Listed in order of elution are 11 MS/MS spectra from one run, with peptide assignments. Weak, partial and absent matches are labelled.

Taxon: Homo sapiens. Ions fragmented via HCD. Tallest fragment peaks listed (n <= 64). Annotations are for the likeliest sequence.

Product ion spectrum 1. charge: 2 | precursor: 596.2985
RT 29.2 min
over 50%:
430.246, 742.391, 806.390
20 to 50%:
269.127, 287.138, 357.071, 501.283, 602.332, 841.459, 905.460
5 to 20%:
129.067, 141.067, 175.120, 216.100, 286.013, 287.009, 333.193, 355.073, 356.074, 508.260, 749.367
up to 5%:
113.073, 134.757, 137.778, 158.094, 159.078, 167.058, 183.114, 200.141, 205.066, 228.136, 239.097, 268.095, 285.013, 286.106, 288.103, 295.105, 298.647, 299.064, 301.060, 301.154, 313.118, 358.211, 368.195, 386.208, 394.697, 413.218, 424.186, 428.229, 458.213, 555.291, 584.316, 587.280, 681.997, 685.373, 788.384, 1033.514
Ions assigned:
175.120	y_1+ +R
333.193	y_3+ +GT
430.246	y_4+ +P
501.283	y_5+ +A
602.332	y_6+ +T
749.367	y_7+ +M(+15.99)
806.390	y_8+ +G
905.460	y_9+ +V
1033.514	y_10+ +Q
159.078	b_2+ +AS
287.138	b_3+ +Q
386.208	b_4+ +V
158.094	y_1-NH3+
413.218	y_4-NH3+
584.316	y_6-H2O+
685.373	y_7-CH4SO+
742.391	y_8-CH4SO+
788.384	y_8-H2O+
394.697	y_8-H2O++
841.459	y_9-CH4SO+
508.260	y_10-H2O++
141.067	b_2-H2O+
269.127	b_3-H2O+
368.195	b_4-H2O+
358.211	a_4+
200.141	int. QV-CO
205.066	int. GM(+15.99)
216.100	int. SQ
228.136	int. QV
Suggested sequence: ASQVGM(+15.99)TAPGTR, probability 99%
Modified residues: oxidation on M6
Share of listed intensity explained: 80%
Organism: Homo sapiens

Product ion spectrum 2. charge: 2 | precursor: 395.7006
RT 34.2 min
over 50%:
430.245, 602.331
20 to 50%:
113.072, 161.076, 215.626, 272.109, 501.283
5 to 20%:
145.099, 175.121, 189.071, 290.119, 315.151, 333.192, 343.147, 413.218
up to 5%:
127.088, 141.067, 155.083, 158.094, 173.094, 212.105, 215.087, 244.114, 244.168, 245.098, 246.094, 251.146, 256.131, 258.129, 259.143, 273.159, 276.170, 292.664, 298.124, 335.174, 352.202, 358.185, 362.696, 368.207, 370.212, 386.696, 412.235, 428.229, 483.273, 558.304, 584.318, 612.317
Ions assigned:
175.121	y_1+ +R
276.170	y_2+ +T
333.192	y_3+ +G
430.245	y_4+ +P
215.626	y_4++
501.283	y_5+ +A
251.146	y_5++
602.331	y_6+ +T
189.071	b_2+ +GM
290.119	b_3+ +T
158.094	y_1-NH3+
259.143	y_2-NH3+
412.235	y_4-H2O+
413.218	y_4-NH3+
483.273	y_5-H2O+
584.318	y_6-H2O+
292.664	y_6-H2O++
358.185	y_7-H2O++
272.109	b_3-H2O+
343.147	b_4-H2O+
161.076	a_2+
386.696	p-H2O++
127.088	int. PG-CO
145.099	int. TA-CO
155.083	int. PG
173.094	int. TA
256.131	int. PGT
Suggested sequence: GMTAPGTR, probability 99%
Modified residues: none
Share of listed intensity explained: 81%
Organism: Homo sapiens

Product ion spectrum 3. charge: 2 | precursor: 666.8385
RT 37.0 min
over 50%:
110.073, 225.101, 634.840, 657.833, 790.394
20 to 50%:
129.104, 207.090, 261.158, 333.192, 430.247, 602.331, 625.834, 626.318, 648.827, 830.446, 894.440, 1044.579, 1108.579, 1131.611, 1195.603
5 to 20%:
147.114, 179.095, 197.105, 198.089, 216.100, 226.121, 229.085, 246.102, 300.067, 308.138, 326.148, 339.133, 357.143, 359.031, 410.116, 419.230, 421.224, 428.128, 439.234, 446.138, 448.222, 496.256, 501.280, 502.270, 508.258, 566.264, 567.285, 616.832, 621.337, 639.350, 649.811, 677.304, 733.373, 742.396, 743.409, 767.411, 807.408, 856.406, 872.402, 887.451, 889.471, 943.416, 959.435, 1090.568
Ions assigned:
147.114	y_1+ +K
261.158	y_2+ +N
419.230	y_4+ +GT
566.264	y_5+ +M(+15.99)
807.408	y_7+ +LQ
894.440	y_8+ +S
1108.579	y_10+ +TI
1195.603	y_11+ +S
225.101	b_2+ +HS
326.148	b_3+ +T
439.234	b_4+ +I
639.350	b_6+ +SL
767.411	b_7+ +Q
129.104	y_1-H2O+
502.270	y_5-CH4SO+
677.304	y_6-NH3+
743.409	y_7-CH4SO+
830.446	y_8-CH4SO+
1044.579	y_10-CH4SO+
1090.568	y_10-H2O+
1131.611	y_11-CH4SO+
207.090	b_2-H2O+
308.138	b_3-H2O+
421.224	b_4-H2O+
508.258	b_5-H2O+
621.337	b_6-H2O+
197.105	a_2+
634.840	p-CH4SO++
657.833	p-H2O++
198.089	int. TN-H2O
216.100	int. TN
110.073	imm H
Suggested sequence: HSTISLQM(+15.99)GTNK, probability 99%
Modified residues: oxidation on M8
Share of listed intensity explained: 57%
Organism: Homo sapiens

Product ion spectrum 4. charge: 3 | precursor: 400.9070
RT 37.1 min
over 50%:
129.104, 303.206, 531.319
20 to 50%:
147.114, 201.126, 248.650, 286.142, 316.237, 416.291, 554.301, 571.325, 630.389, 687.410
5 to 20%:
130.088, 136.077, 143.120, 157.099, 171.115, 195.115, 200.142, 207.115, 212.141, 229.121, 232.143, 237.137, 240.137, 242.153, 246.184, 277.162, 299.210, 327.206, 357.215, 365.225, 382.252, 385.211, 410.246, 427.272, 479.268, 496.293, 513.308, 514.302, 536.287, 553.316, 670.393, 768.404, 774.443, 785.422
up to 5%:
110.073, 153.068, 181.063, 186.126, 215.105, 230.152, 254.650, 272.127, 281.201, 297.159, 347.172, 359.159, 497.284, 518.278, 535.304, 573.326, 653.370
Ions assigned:
147.114	y_1+ +K
246.184	y_2+ +V
303.206	y_3+ +G
416.291	y_4+ +I
531.319	y_5+ +D
630.389	y_6+ +V
687.410	y_7+ +G
774.443	y_8+ +S
186.126	b_2+ +KG
299.210	b_3+ +L
427.272	b_4+ +Q
514.302	b_5+ +S
571.325	b_6+ +G
670.393	b_7+ +V
785.422	b_8+ +D
129.104	y_1-H2O+
130.088	y_1-NH3+
513.308	y_5-H2O+
281.201	b_3-H2O+
410.246	b_4-NH3+
496.293	b_5-H2O+
248.650	b_5-H2O++
553.316	b_6-H2O+
554.301	b_6-NH3+
277.162	b_6-H2O++
653.370	b_7-NH3+
768.404	b_8-NH3+
143.120	int. GL-CO
157.099	int. GV
171.115	int. GL
201.126	int. DI-CO
215.105	int. VD
229.121	int. DI
242.153	int. LQ
272.127	int. GVD
286.142	int. DIG
359.159	int. SGVD
385.211	int. GVDI
Suggested sequence: KGLQSGVDIGVK, probability 99%
Modified residues: none
Share of listed intensity explained: 81%
Organism: Homo sapiens

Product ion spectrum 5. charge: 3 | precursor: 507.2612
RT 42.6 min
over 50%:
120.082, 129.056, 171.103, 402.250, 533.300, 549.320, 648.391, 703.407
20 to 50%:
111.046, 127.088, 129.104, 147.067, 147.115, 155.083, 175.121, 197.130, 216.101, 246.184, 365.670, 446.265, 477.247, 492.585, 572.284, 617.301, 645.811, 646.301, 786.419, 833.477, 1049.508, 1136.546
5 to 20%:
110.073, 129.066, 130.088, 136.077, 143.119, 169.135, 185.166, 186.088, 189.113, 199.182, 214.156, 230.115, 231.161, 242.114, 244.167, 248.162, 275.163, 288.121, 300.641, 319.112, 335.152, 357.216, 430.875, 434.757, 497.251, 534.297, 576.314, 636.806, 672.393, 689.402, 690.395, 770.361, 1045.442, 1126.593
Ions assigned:
175.121	y_1+ +R
402.250	y_4+ +GLG
549.320	y_5+ +F
275.163	y_5++
648.391	y_6+ +V
833.477	y_8+ +GQ
230.115	b_2+ +TQ
120.082	imm F
Suggested sequence: TQGANQSGQVFGLGR, probability 90%
Modified residues: none
Share of listed intensity explained: 20%
Organism: Homo sapiens

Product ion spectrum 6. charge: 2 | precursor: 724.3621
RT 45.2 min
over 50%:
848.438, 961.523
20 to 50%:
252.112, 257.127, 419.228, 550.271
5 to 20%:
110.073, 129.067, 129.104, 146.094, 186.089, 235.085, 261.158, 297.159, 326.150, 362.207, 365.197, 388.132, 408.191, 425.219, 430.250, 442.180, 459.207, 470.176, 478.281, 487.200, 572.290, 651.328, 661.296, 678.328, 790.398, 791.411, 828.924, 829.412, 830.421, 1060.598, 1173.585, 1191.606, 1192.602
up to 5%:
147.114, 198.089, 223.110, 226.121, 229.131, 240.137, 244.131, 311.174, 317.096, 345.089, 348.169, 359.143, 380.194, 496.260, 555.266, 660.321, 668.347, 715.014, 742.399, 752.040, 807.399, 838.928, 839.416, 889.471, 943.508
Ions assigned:
147.114	y_1+ +K
261.158	y_2+ +N
362.207	y_3+ +T
419.228	y_4+ +G
550.271	y_5+ +M
678.328	y_6+ +Q
791.411	y_7+ +L
848.438	y_8+ +G
961.523	y_9+ +I
1060.598	y_10+ +V
388.132	b_3+ +(+42.01)-GQC(+57.02)
487.200	b_4+ +V
129.104	y_1-H2O+
244.131	y_2-NH3+
660.321	y_6-H2O+
830.421	y_8-H2O+
943.508	y_9-H2O+
470.176	b_4-NH3+
459.207	a_4+
Suggested sequence: (+42.01)-GQC(+57.02)VIGLQMGTNK, probability 99%
Modified residues: acetylation on the N-terminus and carbamidomethylation on C3
Share of listed intensity explained: 54%
Organism: Homo sapiens

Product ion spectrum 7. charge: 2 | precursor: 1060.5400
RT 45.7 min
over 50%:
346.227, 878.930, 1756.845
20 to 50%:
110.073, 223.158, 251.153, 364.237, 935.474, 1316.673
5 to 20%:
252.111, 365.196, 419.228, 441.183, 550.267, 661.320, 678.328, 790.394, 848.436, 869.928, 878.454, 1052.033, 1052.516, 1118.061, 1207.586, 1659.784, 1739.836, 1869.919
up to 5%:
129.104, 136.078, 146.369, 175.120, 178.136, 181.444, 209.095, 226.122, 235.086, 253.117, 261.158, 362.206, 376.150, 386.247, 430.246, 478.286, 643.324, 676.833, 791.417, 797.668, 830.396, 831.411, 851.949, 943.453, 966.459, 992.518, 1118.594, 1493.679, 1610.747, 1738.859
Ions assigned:
261.158	y_2+ +NK
362.206	y_3+ +T
419.228	y_4+ +G
550.267	y_5+ +M
678.328	y_6+ +Q
791.417	y_7+ +L
878.454	y_8+ +S
1316.673	y_12+
1659.784	y_15+ +PMD
830.396	y_15++
1756.845	y_16+ +P
878.930	y_16++
1869.919	y_17+ +L
935.474	y_17++
251.153	b_2+ +HI
364.237	b_3+ +L
129.104	y_1-H2O+
1738.859	y_16-H2O+
1739.836	y_16-NH3+
869.928	y_16-H2O++
346.227	b_3-H2O+
223.158	a_2+
1052.033	p-NH3++
441.183	int. PPMD
110.073	imm H
Suggested sequence: HILPPMDHSTISLQMGTNK, probability 99%
Modified residues: none
Share of listed intensity explained: 79%
Organism: Homo sapiens

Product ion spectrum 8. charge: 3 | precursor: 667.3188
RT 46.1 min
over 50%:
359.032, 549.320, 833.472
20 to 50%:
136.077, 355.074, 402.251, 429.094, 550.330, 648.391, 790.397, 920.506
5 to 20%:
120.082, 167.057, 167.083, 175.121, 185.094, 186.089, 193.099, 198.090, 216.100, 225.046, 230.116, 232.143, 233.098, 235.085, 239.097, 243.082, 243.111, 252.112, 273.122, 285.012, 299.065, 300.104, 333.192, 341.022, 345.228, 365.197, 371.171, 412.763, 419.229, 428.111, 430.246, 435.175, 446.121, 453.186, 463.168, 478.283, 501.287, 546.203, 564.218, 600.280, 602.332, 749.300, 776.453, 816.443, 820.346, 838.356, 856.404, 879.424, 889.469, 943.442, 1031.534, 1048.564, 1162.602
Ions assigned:
175.121	y_1+ +R
232.143	y_2+ +G
345.228	y_3+ +L
402.251	y_4+ +G
549.320	y_5+ +F
648.391	y_6+ +V
776.453	y_7+ +Q
833.472	y_8+ +G
920.506	y_9+ +S
1048.564	y_10+ +Q
1162.602	y_11+ +N
838.356	b_8+
816.443	y_8-NH3+
1031.534	y_10-NH3+
243.082	b_2-H2O+
300.104	b_3-H2O+
463.168	b_4-H2O+
564.218	b_5-H2O+
749.300	b_7-H2O+
820.346	b_8-H2O+
233.098	a_2+
186.089	int. QG
198.090	int. QS-H2O
216.100	int. QS
230.116	int. TQ
243.111	int. NQ
273.122	int. QSG
371.171	int. QGAN
453.186	int. MGYT
120.082	imm F
136.077	imm Y
Suggested sequence: Q(+0.98)MGYTQGANQSGQVFGLGR, probability 85%; alternatively QMGYTQ(+0.98)GANQSGQVFGLGR, probability 10%
The fragments leave the site open.
Modified residues: deamidation on Q1
Share of listed intensity explained: 53%
Organism: Homo sapiens

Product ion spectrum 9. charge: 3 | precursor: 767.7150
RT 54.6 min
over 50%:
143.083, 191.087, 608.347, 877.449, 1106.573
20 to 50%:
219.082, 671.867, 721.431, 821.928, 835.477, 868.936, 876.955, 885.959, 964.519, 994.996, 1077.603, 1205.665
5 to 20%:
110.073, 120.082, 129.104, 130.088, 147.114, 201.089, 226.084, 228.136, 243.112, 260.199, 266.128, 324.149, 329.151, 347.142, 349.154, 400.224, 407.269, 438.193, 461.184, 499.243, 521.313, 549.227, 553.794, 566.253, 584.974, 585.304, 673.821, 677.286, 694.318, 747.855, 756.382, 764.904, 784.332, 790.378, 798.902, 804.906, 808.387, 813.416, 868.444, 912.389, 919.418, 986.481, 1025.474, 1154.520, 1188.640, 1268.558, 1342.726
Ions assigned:
147.114	y_1+ +K
260.199	y_2+ +I
407.269	y_3+ +F
521.313	y_4+ +N
608.347	y_5+ +S
721.431	y_6+ +L
835.477	y_7+ +N
964.519	y_8+ +E
1077.603	y_9+ +L
1205.665	y_10+ +Q
1342.726	y_11+ +H
671.867	y_11++
764.904	y_12++ +W
821.928	y_13++ +N
885.959	y_14++ +Q
994.996	y_16++ +SM
129.104	y_1-H2O+
130.088	y_1-NH3+
1188.640	y_10-NH3+
813.416	y_13-NH3++
876.955	y_14-H2O++
877.449	y_14-NH3++
986.481	y_16-NH3++
191.087	int. SM-CO
219.082	int. SM
228.136	int. NL
243.112	int. QN
266.128	int. HQ
324.149	int. WH
347.142	int. SMQ
349.154	int. SNF
438.193	int. NWH
461.184	int. SMQN
566.253	int. QNWH
110.073	imm H
120.082	imm F
Suggested sequence: (+42.01)-NRSMQNWHQLENLSNFIK, probability 99%
Modified residues: acetylation on the N-terminus
Share of listed intensity explained: 68%
Organism: Homo sapiens

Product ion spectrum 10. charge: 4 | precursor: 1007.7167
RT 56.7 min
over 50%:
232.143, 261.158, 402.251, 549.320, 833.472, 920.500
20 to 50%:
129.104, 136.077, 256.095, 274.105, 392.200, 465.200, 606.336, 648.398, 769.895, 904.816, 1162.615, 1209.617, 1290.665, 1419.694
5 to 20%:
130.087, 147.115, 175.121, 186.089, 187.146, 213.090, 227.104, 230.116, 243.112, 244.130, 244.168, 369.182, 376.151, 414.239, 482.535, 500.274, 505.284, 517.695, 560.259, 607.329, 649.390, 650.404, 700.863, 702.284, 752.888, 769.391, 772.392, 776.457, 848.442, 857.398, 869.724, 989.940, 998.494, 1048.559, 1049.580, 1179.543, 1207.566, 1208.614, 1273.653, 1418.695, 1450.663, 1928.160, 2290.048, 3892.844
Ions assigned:
175.121	y_1+ +R
232.143	y_2+ +G
402.251	y_4+ +GL
549.320	y_5+ +F
648.398	y_6+ +V
776.457	y_7+ +Q
833.472	y_8+ +G
920.500	y_9+ +S
1048.559	y_10+ +Q
1162.615	y_11+ +N
1290.665	y_13+ +GA
1273.653	y_13-NH3+
700.863	y_14-H2O++
186.089	int. QG
230.116	int. TQ
243.112	int. NQ
244.130	int. DK
256.095	int. GTD-H2O
274.105	int. GTD
136.077	imm Y
Suggested sequence: IYDTKLGTDKC(+57.02)DNSSMSLQMGYTQGANQSGQVFGLGR, probability 90%
Modified residues: carbamidomethylation on C11
Share of listed intensity explained: 53%
Organism: Homo sapiens

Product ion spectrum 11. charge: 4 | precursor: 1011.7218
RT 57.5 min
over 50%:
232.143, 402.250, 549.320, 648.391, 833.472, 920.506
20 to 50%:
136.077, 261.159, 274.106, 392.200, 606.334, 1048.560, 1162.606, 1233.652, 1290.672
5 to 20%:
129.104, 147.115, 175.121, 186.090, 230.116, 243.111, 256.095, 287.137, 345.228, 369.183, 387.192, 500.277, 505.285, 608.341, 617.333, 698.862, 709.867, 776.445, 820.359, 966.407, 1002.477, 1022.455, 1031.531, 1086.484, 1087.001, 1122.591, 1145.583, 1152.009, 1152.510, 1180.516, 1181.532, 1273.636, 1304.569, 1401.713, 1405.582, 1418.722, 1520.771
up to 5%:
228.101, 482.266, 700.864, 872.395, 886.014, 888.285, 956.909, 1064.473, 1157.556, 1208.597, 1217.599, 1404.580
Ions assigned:
175.121	y_1+ +R
232.143	y_2+ +G
345.228	y_3+ +L
402.250	y_4+ +G
549.320	y_5+ +F
648.391	y_6+ +V
776.445	y_7+ +Q
833.472	y_8+ +G
920.506	y_9+ +S
1048.560	y_10+ +Q
1162.606	y_11+ +N
1233.652	y_12+ +A
617.333	y_12++
1290.672	y_13+ +G
1418.722	y_14+ +Q
709.867	y_14++
1181.532	b_21++
1031.531	y_10-NH3+
1145.583	y_11-NH3+
1273.636	y_13-NH3+
1401.713	y_14-NH3+
700.864	y_14-H2O++
186.090	int. QG
230.116	int. TQ
243.111	int. NQ
256.095	int. GTD-H2O
274.106	int. GTD
287.137	int. TQG
387.192	int. LGTD
136.077	imm Y
Suggested sequence: IYDTKLGTDKC(+57.02)DNSSM(+15.99)SLQMGYTQGANQSGQVFGLGR, probability 50%; alternatively IYDTKLGTDKC(+57.02)DNSSMSLQM(+15.99)GYTQGANQSGQVFGLGR, probability 40%
The fragments leave the site open.
Organism: Homo sapiens